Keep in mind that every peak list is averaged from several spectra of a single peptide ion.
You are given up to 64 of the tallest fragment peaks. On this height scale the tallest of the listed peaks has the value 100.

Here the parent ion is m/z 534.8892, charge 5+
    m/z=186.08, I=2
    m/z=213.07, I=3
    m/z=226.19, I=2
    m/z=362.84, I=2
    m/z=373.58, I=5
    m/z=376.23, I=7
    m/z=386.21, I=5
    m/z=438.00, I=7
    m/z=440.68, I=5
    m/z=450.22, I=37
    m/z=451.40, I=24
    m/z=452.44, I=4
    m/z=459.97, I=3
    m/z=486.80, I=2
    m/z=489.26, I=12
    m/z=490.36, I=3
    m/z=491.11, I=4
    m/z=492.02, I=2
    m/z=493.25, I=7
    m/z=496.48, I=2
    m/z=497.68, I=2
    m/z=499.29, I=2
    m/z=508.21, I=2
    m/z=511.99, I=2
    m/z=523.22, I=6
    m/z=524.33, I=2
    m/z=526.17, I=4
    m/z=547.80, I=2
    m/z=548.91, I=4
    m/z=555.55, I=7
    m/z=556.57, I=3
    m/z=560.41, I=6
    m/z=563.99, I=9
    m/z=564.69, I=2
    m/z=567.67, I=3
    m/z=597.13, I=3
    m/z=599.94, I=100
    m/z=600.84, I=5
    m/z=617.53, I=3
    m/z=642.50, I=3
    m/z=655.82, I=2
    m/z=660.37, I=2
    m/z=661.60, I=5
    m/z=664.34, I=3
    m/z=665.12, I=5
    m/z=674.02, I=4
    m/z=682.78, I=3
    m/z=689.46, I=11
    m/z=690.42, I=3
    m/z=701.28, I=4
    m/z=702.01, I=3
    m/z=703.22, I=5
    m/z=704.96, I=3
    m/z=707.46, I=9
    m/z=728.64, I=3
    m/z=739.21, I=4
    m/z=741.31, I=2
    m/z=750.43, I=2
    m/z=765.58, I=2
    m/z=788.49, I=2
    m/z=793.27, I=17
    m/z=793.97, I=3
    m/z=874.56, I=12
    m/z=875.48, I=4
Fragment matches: 451.40 is y1 +K[iTRAQ8plex] | 750.43 is y3 +WL | 793.27 is y10 2+ | 599.94 is y12 3+ +PD | 376.23 is b1 +[iTRAQ8plex]-A | 489.26 is b2 +I | 560.41 is b3 +A | 689.46 is b4 +E | 874.56 is b6 +GQ | 452.44 is y1 isotope | 490.36 is b2 isotope | 690.42 is b4 isotope | 875.48 is b6 isotope
Proposed sequence: [iTRAQ8plex]-AIAEGQPDPC[Carbamidomethyl]PLHTEWLK[iTRAQ8plex]
Reliability: 0.99
Lower-ranked matches: none
PTMs: an iTRAQ 8-plex tag on the N-terminus, carbamidomethylation on C10 and an iTRAQ 8-plex tag on K18; Monoisotopic mass: 2669.4097 Da; Cleavages seen: 8 of 17

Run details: The sample comes from Arabidopsis thaliana. Fragmentation technique: CID. Fragment masses are of low resolution, good to about 0.5 m/z.